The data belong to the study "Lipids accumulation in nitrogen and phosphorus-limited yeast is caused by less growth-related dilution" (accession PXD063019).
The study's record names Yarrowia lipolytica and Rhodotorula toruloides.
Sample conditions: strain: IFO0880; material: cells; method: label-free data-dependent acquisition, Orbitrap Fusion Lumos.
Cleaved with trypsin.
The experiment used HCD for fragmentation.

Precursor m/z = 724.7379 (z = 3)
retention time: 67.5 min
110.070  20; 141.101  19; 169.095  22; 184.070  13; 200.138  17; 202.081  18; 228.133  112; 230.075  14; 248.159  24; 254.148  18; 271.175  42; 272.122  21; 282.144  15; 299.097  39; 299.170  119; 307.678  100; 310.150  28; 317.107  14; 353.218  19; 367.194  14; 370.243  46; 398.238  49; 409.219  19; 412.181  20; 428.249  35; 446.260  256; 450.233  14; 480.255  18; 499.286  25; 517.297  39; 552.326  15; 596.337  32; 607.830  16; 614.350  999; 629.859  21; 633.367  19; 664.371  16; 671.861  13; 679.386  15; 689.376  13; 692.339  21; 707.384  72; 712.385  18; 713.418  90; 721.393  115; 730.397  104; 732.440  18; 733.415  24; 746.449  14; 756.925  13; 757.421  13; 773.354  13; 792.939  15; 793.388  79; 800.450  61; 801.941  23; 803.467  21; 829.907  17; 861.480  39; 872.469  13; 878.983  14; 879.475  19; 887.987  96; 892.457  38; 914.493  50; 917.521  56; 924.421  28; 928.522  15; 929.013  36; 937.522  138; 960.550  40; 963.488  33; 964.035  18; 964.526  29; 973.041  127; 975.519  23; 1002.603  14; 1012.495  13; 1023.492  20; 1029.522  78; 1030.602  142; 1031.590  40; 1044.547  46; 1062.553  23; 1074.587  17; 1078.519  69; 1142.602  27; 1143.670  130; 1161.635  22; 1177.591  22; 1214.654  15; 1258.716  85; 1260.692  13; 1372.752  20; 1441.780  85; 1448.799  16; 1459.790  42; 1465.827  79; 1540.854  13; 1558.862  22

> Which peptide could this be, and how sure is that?
  GGLAVTAHPLLLDNSVPAPTTK, probability 0.99

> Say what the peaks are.
imm. H 110.070, internal PA-CO 141.101, internal PA 169.095, internal NS-H2O 184.070, a3 200.138, internal NS 202.081, b3 228.133, internal DN 230.075, y2 248.159, a4 271.175, internal DNS-H2O 299.097, b4 299.170, y6^2 307.678, internal TAH 310.150, internal DNS 317.107, internal PAPT 367.194, a5 370.243, b5 398.238, internal VTAH 409.219, y4-H2O 428.249, y4 446.260, b6 499.286, y5 517.297, y6-H2O 596.337, y6 614.350, b13^2 629.859, a8 679.386, b8-H2O 689.376, b8 707.384, y7 713.418, b15-H2O^2 721.393, b15^2 730.397, y14^2 733.415, y15-H2O^2 792.939, y8 800.450, y15^2 801.941, y17-H2O^2 878.983, y17-NH3^2 879.475, y17^2 887.987, y9 914.493, b10 917.521, y18-H2O^2 928.522, y18-NH3^2 929.013, y18^2 937.522, y19-H2O^2 964.035, y19-NH3^2 964.526, y19^2 973.041, a11 1002.603, y10-NH3 1012.495, y10 1029.522, b11 1030.602, y11 1142.602, b13 1258.716, b14 1372.752, b15-H2O 1441.780, y14-NH3 1448.799, b15 1459.790, y14 1465.827, b16-H2O 1540.854, b16 1558.862